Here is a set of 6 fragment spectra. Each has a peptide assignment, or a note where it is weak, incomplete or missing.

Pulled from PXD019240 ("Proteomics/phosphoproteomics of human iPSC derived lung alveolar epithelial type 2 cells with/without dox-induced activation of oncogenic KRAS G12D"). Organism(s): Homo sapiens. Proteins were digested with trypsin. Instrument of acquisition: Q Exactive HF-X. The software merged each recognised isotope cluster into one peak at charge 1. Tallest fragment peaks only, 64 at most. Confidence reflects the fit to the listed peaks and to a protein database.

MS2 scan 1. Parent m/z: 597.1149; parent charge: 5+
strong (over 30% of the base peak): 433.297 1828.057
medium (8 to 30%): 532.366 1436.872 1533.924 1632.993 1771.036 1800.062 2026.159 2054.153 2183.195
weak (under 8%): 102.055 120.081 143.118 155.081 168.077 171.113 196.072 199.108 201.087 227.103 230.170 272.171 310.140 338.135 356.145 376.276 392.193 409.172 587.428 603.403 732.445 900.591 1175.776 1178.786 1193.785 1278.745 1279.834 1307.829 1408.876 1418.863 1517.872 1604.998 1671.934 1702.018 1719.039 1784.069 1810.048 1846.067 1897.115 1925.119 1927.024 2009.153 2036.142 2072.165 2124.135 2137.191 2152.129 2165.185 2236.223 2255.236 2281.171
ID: (+229.16)-K(+229.16)FSK(+229.16)EEPVS(+79.97)S(+79.97)GPEEAVGK(+229.16), probability 0.99
Protein match: Nucleolar protein 56 (NOP56, O00567)
Residues: 561-578
Ions assigned: 376.276 is y1 | 433.297 is y2 | 532.366 is y3 | 603.403 is y4 | 732.445 is y5 | 587.428 is b1 | 1178.786 is b4 | 1307.829 is b5 | 1436.872 is b6 | 1533.924 is b7 | 1632.993 is b8 | 1418.863 is b6-H2O | 1702.018 is b9-H3PO4 | 2152.129 is b13-H3PO4 | 2281.171 is b14-H3PO4 | 1279.834 is a5 | 1408.876 is a6 | 1604.998 is a8 | 338.135 is internal EEP-H2O | 356.145 is internal EEP | 102.055 is E immonium | 120.081 is F immonium | 230.170 is whole tag

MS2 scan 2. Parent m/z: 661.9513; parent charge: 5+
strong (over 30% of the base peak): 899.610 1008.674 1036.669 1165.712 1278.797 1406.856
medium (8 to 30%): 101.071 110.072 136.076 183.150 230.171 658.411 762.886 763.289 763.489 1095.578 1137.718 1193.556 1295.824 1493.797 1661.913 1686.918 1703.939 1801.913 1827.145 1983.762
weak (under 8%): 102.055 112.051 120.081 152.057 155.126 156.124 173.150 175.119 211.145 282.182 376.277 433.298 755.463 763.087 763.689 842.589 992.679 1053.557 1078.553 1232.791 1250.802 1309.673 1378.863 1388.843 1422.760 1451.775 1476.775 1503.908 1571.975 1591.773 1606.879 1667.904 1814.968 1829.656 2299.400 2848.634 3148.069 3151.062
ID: (+229.16)-K(+229.16)LAAGHELQPLAIVDQRPSS(+79.97)RASS(+79.97)R, probability 0.15; else (+229.16)-K(+229.16)LAAGHELQPLAIVDQRPS(+79.97)S(+79.97)RASSR, probability 0.15; else (+229.16)-K(+229.16)LAAGHELQPLAIVDQRPSS(+79.97)RAS(+79.97)SR, probability 0.15; else (+229.16)-K(+229.16)LAAGHELQPLAIVDQRPS(+79.97)SRASS(+79.97)R, probability 0.15
Ions assigned, assuming the first: 175.119 is y1 | 842.589 is b4 | 899.610 is b5 | 1036.669 is b6 | 1165.712 is b7 | 1278.797 is b8 | 1406.856 is b9 | 1503.908 is b10 | 1193.556 is y10-H3PO4 | 1591.773 is y14-H3PO4 | 1801.913 is y16-H3PO4 | 1388.843 is b9-H2O | 1008.674 is a6 | 1137.718 is a7 | 1250.802 is a8 | 1378.863 is a9 | 183.150 is internal PL-CO | 211.145 is internal PL | 282.182 is internal PLA | 101.071 is Q immonium | 102.055 is E immonium | 110.072 is H immonium | 230.171 is whole tag

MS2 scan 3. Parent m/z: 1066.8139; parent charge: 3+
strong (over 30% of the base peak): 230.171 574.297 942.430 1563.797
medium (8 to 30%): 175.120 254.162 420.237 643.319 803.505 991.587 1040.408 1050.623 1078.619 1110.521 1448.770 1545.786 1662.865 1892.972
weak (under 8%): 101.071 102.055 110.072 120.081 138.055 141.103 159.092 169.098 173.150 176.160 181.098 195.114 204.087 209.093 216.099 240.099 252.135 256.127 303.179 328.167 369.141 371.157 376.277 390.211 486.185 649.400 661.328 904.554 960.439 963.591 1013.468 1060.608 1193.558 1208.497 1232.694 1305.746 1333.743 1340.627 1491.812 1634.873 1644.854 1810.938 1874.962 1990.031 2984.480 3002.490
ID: (+229.16)-SK(+229.16)ETSSPGTDDVFT(+79.97)PAPSDS(+79.97)PSSQR, probability 0.70; else (+229.16)-SK(+229.16)ETSSPGTDDVFT(+79.97)PAPS(+79.97)DSPSSQR, probability 0.25
Protein match: Sodium/hydrogen exchanger 1 (SLC9A1, P19634)
Residues: 766-790
Ions assigned, assuming the first: 175.120 is y1 | 303.179 is y2 | 390.211 is y3 | 574.297 is y5 | 1040.408 is y9 | 1208.497 is y11 | 803.505 is b3 | 904.554 is b4 | 991.587 is b5 | 1078.619 is b6 | 1232.694 is b8 | 1333.743 is b9 | 1448.770 is b10 | 1563.797 is b11 | 1662.865 is b12 | 643.319 is y6-H3PO4 | 942.430 is y9-H3PO4 | 1013.468 is y10-H3PO4 | 1110.521 is y11-H3PO4 | 1060.608 is b6-H2O | 1545.786 is b11-H2O | 1644.854 is b12-H2O | 1892.972 is b14-H3PO4 | 1990.031 is b15-H3PO4 | 963.591 is a5 | 1050.623 is a6 | 1305.746 is a9 | 1634.873 is a12 | 141.103 is internal PA-CO | 169.098 is internal PA | 216.099 is internal SQ | 371.157 is internal PGTD | 486.185 is internal PGTDD | 101.071 is Q immonium | 102.055 is E immonium | 120.081 is F immonium | 230.171 is whole tag

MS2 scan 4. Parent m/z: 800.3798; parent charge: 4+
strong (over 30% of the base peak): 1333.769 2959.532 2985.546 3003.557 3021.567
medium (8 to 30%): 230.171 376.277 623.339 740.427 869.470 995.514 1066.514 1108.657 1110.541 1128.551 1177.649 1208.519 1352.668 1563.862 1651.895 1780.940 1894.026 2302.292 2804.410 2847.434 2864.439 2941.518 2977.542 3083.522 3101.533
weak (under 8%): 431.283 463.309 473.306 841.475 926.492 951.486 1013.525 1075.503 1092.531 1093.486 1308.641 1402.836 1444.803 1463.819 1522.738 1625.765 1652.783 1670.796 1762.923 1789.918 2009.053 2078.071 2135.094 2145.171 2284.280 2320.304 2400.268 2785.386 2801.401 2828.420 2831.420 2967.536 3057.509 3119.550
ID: (+229.16)-SRPTS(+79.97)EGSDIES(+79.97)TEPQK(+229.16)QC(+57.02)SK(+229.16), probability 0.55; else (+229.16)-SRPT(+79.97)SEGSDIES(+79.97)TEPQK(+229.16)QC(+57.02)SK(+229.16), probability 0.25; else (+229.16)-SRPTSEGS(+79.97)DIES(+79.97)TEPQK(+229.16)QC(+57.02)SK(+229.16), probability 0.10; else (+229.16)-SRPTS(+79.97)EGSDIEST(+79.97)EPQK(+229.16)QC(+57.02)SK(+229.16), probability 0.05
Protein match: La-related protein 7 (LARP7, Q4G0J3)
Residues: 254-274
Ions assigned, assuming the first: 376.277 is y1 | 463.309 is y2 | 623.339 is y3 | 1108.657 is y5 | 1333.769 is y7 | 1563.862 is y9 | 473.306 is b2 | 1444.803 is y8-H2O | 995.514 is y13-H3PO4 2+ | 740.427 is b5-H3PO4 | 869.470 is b6-H3PO4 | 926.492 is b7-H3PO4 | 1013.525 is b8-H3PO4 | 1093.486 is b8-H2O | 1128.551 is b9-H3PO4 | 1208.519 is b9-H2O | 230.171 is whole tag

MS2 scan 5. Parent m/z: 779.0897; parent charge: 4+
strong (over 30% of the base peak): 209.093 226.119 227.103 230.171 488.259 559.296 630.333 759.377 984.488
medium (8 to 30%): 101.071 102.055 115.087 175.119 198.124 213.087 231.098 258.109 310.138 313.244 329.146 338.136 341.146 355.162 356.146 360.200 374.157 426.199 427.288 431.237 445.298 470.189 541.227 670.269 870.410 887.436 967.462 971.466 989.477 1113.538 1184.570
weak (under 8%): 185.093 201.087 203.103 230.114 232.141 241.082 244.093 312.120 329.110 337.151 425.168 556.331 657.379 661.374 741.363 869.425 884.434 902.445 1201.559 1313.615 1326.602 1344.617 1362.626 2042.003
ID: (+42.01)-TTESGSDSES(+79.97)K(+229.16)PDQEAEPQEAAGAQGR, probability 0.30; else (+42.01)-TTESGSDS(+79.97)ESK(+229.16)PDQEAEPQEAAGAQGR, probability 0.30; else (+42.01)-TTESGS(+79.97)DSESK(+229.16)PDQEAEPQEAAGAQGR, probability 0.25; else (+42.01)-TTES(+79.97)GSDSESK(+229.16)PDQEAEPQEAAGAQGR, probability 0.10
Protein match: Band 4.1-like protein 3 (EPB41L3, Q9Y2J2)
Residues: 2-28
Ions assigned, assuming the first: 175.119 is y1 | 232.141 is y2 | 360.200 is y3 | 431.237 is y4 | 488.259 is y5 | 559.296 is y6 | 630.333 is y7 | 759.377 is y8 | 887.436 is y9 | 984.488 is y10 | 1113.538 is y11 | 1184.570 is y12 | 1313.615 is y13 | 374.157 is b3 | 741.363 is y8-H2O | 869.425 is y9-H2O | 870.410 is y9-NH3 | 967.462 is y10-NH3 | 227.103 is b2-H2O | 356.146 is b3-H2O | 1362.626 is b11-H3PO4 | 185.093 is internal PD-CO | 198.124 is internal PQ-CO | 201.087 is internal EA | 203.103 is internal TE-CO | 213.087 is internal PD | 226.119 is internal PQ | 230.114 is internal QE-CO | 231.098 is internal TE | 244.093 is internal DQ | 258.109 is internal QE | 329.146 is internal QEA | 337.151 is internal EPQ-H2O | 341.146 is internal PDQ | 355.162 is internal EPQ | 426.199 is internal AEPQ | 470.189 is internal PDQE | 541.227 is internal PDQEA | 670.269 is internal PDQEAE | 101.071 is Q immonium | 102.055 is E immonium | 230.171 is whole tag

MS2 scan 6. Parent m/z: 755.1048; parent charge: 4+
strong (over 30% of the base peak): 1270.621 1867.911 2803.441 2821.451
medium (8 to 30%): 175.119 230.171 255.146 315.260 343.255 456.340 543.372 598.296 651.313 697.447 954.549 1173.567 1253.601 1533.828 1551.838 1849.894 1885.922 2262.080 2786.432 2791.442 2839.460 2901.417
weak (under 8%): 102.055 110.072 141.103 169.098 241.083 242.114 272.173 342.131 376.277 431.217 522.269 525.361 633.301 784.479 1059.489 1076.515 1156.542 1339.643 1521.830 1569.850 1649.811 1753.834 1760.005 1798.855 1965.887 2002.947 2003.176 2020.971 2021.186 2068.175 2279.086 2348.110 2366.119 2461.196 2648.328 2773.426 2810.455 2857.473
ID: (+229.16)-IISPGSST(+79.97)PSSTRS(+79.97)PPPGRDESYPR, probability 0.65; else (+229.16)-IISPGSS(+79.97)TPSSTRS(+79.97)PPPGRDESYPR, probability 0.25
Protein match: Regulation of nuclear pre-mRNA domain-containing protein 2 (RPRD2, Q5VT52)
Residues: 756-780
Ions assigned, assuming the first: 175.119 is y1 | 272.173 is y2 | 522.269 is y4 | 651.313 is y5 | 1076.515 is y9 | 1173.567 is y10 | 1270.621 is y11 | 1965.887 is y17 | 343.255 is b1 | 456.340 is b2 | 543.372 is b3 | 697.447 is b5 | 784.479 is b6 | 255.146 is y2-NH3 | 633.301 is y5-H2O | 1059.489 is y9-NH3 | 1156.542 is y10-NH3 | 1253.601 is y11-NH3 | 1339.643 is y12-H3PO4 | 1867.911 is y17-H3PO4 | 525.361 is b3-H2O | 954.549 is b8-H3PO4 | 1649.811 is b14-H3PO4 | 315.260 is a1 | 242.114 is internal SPG | 102.055 is E immonium | 230.171 is whole tag